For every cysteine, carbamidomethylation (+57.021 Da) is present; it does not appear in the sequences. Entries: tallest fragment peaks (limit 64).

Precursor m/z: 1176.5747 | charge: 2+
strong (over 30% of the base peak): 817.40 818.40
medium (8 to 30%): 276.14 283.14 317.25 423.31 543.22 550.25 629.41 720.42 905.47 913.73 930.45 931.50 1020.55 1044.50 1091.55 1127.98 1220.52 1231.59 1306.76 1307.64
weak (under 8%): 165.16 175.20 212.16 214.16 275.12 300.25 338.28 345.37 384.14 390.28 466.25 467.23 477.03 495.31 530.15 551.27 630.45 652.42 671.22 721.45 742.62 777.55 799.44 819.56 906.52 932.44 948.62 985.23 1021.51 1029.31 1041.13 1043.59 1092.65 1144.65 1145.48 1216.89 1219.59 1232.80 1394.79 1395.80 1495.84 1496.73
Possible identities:
#1 SSGIEPNATTYSTLLPGLCDAGK (99%)
Mods: only the fixed ones
Monoisotopic mass: 2351.1315 Da
Precursor error: +1.4 ppm
Cleavages seen: 11 of 22
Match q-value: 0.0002
Neutral mass: 2351.135 Da
Residues the ladder does not order: G3-T9, T10-Y11, G17-L18, A21-K23
Fragment ions:
* 817.40 = y8
* 818.40 = y8 iso1
* 930.45 = y9
* 550.25 = y5
* 1231.59 = y12
* 317.25 = a4
* 543.22 = a6
* 720.42 = y7
* 1043.59 = y10
* 275.12 = y3
* 1144.65 = y11
* 1495.84 = y14
* 214.16 = b3-H2O
* 551.27 = y5 iso1
* 175.20 = b2
* 390.28 = y4
* 1496.73 = y14 iso1

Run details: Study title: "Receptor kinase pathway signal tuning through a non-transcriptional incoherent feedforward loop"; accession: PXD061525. The sample was obtained from Arabidopsis thaliana. The study asks how CLE45 peptide signalling through the receptor kinase BAM3 regulates its downstream effector MAKR5 in Arabidopsis vascular development. MAKR5-GFP was immunoprecipitated from wild-type or bam3-2 backgrounds after mock or CLE45 treatment in three experiments (roots, seedlings, VISUAL-assay cotyledons). Interactors and MAKR5 phosphorylation were analysed by LC-MS/MS. Recorded for this sample: treatment: mock; material: seedlings; time: 2 h treatment; extract: anti-GFP immunoprecipitate, MAKR5 gel band 60-100 kDa. Enzyme used for proteolysis: trypsin. Acquired on Orbitrap Fusion. Low-resolution MS/MS; allow 0.5 m/z on fragment masses.